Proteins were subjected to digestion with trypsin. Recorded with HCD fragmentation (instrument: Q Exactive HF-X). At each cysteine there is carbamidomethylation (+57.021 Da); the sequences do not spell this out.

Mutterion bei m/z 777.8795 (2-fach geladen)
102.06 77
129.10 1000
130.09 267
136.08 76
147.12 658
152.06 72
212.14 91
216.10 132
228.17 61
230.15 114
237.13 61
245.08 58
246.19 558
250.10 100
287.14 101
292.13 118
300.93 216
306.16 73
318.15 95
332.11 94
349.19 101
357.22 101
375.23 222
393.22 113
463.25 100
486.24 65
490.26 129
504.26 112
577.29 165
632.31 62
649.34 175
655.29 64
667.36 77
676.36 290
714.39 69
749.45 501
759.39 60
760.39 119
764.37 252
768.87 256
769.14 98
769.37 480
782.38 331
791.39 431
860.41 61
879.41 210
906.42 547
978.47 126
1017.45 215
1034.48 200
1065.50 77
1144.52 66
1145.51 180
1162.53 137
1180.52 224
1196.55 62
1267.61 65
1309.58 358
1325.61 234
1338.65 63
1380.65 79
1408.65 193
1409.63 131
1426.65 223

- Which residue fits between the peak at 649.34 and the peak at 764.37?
  The separation is 115.03, consistent with asparagine (N) with deamidation at residue mass 115.03.

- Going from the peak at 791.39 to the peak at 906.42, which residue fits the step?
  The gap equals 115.03 and corresponds to asparagine (N) with deamidation, which has a residue mass of 115.03.

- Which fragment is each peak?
  m/z 147.12: y1 +K
m/z 246.19: y2 +V
m/z 375.23: y3 +E
m/z 490.26: y4 +D
m/z 577.29: y5 +S
m/z 676.36: y6 +V
m/z 791.39: y7 +D
m/z 906.42: y8 +N(+0.98)
m/z 1034.48: y9 +Q
m/z 1162.53: y10 +Q
m/z 1325.61: y11 +Y
m/z 1426.65: y12 +T
m/z 230.15: b2 +KT
m/z 393.22: b3 +Y
m/z 649.34: b5 +QQ
m/z 764.37: b6 +N(+0.98)
m/z 879.41: b7 +D
m/z 978.47: b8 +V
m/z 1065.50: b9 +S
m/z 1180.52: b10 +D
m/z 1309.58: b11 +E
m/z 655.29: b11^2
m/z 1408.65: b12 +V
m/z 129.10: y1-H2O
m/z 130.09: y1-NH3
m/z 228.17: y2-H2O
m/z 357.22: y3-H2O
m/z 1017.45: y9-NH3
m/z 1144.52: y10-H2O
m/z 1145.51: y10-NH3
m/z 1409.63: y12-NH3
m/z 212.14: b2-H2O
m/z 504.26: b4-NH3
m/z 632.31: b5-NH3
m/z 1380.65: a12
m/z 768.87: p-H2O^2
m/z 769.37: p-NH3^2
m/z 245.08: internal DE
m/z 292.13: internal YQ
m/z 332.11: internal SDE
m/z 102.06: immonium E
m/z 136.08: immonium Y

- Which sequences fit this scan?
  KTYQQN(+0.98)DVSDEVK (almost certain)

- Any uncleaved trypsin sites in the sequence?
  1, located after K1.

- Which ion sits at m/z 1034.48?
  The annotation at m/z 1034.48 is y9, which stands for the last 9 residues (QNDVSDEVK), charge 1+.

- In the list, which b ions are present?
  b2, b3, b5, b6, b7, b8, b9, b10, b11 and b12.

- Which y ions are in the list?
  y1, y2, y3, y4, y5, y6, y7, y8, y9, y10, y11 and y12.